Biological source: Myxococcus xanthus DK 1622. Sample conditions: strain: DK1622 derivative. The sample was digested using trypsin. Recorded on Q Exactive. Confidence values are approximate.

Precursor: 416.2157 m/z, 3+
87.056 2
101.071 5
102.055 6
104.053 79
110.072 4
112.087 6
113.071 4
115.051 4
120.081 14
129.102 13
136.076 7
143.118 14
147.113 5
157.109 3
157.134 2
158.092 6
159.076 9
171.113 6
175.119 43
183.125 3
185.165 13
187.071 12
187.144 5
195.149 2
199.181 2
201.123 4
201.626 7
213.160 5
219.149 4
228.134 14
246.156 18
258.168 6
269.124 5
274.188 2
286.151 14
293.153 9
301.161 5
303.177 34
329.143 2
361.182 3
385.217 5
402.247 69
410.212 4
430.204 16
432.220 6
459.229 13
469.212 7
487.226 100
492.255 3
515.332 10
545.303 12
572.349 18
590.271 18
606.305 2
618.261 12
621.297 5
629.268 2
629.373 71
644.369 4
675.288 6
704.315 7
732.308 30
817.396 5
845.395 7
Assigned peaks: 175.12 [y1 +R] | 303.18 [y2 +Q] | 402.25 [y3 +V] | 201.63 [y3 2+] | 515.33 [y4 +L] | 258.17 [y4 2+] | 572.35 [y5 +G] | 629.37 [y6 +G] | 301.16 [b3 +RGS] | 430.20 [b4 +E] | 487.23 [b5 +G] | 618.26 [b6 +M] | 675.29 [b7 +G] | 732.31 [b8 +G] | 845.40 [b9 +L] | 157.11 [y1-H2O] | 158.09 [y1-NH3] | 286.15 [y2-NH3] | 385.22 [y3-NH3] | 469.21 [b5-H2O] | 329.14 [b7-H2O 2+] | 459.23 [a5] | 590.27 [a6] | 704.32 [a8] | 817.40 [a9] | 410.21 [precursor-H2O 3+] | 87.06 [internal GG-CO] | 115.05 [internal GG] | 143.12 [internal GL-CO] | 159.08 [internal EG-CO] | 171.11 [internal GL] | 185.17 [internal LV-CO] | 187.07 [internal EG] | 213.16 [internal LV] | 228.13 [internal VQ] | 101.07 [imm(Q)] | 102.06 [imm(E)] | 104.05 [imm(M)] | 112.09 [imm(R-NH3)]
Peptide candidates:
1. RGSEGMGGLVQR: 99%
Formula: C49H87N19O17S | Theoretical neutral mass: 1245.6248 Da | Precursor error: +0.4 ppm | Share of listed intensity explained: 83% | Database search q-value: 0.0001 | Protein: DAGKc domain-containing protein (MXAN_7193, Q1CWB7)